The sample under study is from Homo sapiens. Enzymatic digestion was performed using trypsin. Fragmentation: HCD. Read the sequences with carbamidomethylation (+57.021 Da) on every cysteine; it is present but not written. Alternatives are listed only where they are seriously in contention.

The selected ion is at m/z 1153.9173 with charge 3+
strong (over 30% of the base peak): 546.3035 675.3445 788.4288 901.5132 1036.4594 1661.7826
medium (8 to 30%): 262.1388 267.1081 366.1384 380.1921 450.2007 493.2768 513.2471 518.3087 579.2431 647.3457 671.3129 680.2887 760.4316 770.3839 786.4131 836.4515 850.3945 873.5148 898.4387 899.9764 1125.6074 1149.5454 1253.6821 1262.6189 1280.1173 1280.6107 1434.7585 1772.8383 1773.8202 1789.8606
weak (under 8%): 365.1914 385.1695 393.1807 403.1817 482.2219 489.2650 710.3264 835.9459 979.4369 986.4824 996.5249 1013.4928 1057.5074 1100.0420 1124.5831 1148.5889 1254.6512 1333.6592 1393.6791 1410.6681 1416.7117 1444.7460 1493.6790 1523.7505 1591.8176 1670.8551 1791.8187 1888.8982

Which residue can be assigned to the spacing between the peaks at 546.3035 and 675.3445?
The spacing comes out at 129.0410. That corresponds to glutamate (E), residue mass 129.0426.

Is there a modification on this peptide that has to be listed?
Yes. Modification(s): cyclisation to pyroglutamate on the N-terminus.

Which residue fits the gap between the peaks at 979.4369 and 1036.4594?
Delta = 57.0225; match: glycine (G) (residue mass 57.0215).

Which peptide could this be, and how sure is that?
[Gln->pyro-Glu]-QLALHELIPATTYHVQPACAIIGEGLTEGMDK (99%)

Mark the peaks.
y2 262.1388, y3 393.1807, y4 450.2007, y5 579.2431, y6 680.2887, y8 850.3945, y9 979.4369, y10 1036.4594, y11 1149.5454, y12 1262.6189, y13 1333.6592, y16 1661.7826, y18 1888.8982, y19^2 1013.4928, y24^2 1280.1173, b5 546.3035, b6 675.3445, b7 788.4288, b8 901.5132, b13 1434.7585, b14^2 786.4131, b15^2 835.9459, b16^2 899.9764, b12-H2O 1253.6821, a5 518.3087, a6 647.3457, a7 760.4316, a8 873.5148, HE internal 267.1081, HVQ internal 365.1914, LHE internal 380.1921, LHEL internal 493.2768, PACAI internal 513.2471, PATTYH internal 671.3129, b15^2 iso1 836.4515, y24^2 iso1 1280.6107

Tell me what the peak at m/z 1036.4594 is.
The peak at m/z 1036.4594 is y10: the last 10 residues (GEGLTEGMDK), charge 1+.

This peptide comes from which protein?
ADP-ribosylation factor-like protein 4C (ARL4C, P56559), residues 143 to 174.